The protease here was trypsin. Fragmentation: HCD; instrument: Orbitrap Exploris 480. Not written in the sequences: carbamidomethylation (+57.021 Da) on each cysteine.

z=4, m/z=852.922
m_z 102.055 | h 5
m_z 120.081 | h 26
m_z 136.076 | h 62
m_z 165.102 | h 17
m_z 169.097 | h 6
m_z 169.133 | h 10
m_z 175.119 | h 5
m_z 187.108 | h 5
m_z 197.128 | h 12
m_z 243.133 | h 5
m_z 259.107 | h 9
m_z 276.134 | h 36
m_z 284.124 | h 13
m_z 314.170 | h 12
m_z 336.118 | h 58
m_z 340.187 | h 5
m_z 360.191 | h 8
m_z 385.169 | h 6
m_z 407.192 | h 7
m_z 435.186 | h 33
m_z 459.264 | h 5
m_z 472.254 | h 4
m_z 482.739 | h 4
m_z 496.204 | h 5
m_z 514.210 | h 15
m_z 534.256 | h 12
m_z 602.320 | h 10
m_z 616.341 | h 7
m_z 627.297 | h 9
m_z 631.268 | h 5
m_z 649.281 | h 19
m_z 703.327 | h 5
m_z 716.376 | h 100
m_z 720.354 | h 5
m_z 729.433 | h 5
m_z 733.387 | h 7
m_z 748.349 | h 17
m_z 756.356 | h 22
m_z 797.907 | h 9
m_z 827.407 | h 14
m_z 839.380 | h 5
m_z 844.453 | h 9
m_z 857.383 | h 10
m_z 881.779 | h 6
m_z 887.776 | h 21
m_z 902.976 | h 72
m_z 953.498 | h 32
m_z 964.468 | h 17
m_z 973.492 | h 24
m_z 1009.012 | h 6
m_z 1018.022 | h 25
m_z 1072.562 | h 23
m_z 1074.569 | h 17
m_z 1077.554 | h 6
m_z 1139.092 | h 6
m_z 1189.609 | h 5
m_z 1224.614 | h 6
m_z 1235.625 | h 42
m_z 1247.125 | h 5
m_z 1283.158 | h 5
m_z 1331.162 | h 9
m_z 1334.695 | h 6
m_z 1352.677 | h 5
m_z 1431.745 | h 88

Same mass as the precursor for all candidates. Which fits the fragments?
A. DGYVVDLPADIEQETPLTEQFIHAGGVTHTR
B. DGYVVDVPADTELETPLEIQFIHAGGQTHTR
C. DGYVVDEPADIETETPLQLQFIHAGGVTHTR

Option B. Per candidate, the matched b and y ions number 6 for A, 24 for B and 6 for C.

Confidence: 0.99
Interpreted peaks: 102.055 = immonium E, 120.081 = immonium F, 136.076 = immonium Y, 169.097 = internal PA, 169.133 = internal VP-CO, 175.119 = y1, 197.128 = internal VP, 243.133 = internal EL, 276.134 = internal QF, 284.124 = internal PAD, 314.170 = internal VVD, 336.118 = b3, 340.187 = internal PLE, 385.169 = internal PADT, 407.192 = a4, 435.186 = b4, 482.739 = y9++, 514.210 = internal PADTE, 534.256 = b5, 602.320 = y16+++, 627.297 = internal PADTEL, 631.268 = b6-H2O, 649.281 = b6, 720.354 = a7, 733.387 = y13++, 748.349 = b7, 797.907 = y14++, 827.407 = y8, 887.776 = y24+++, 902.976 = y16++, 953.498 = y17++, 964.468 = y9, 1009.012 = y18-H2O++, 1018.022 = y18++, 1074.569 = y19++, 1077.554 = y10, 1139.092 = y20++, 1189.609 = y21++, 1224.614 = y11, 1247.125 = y22++, 1331.162 = y24++, 1352.677 = y12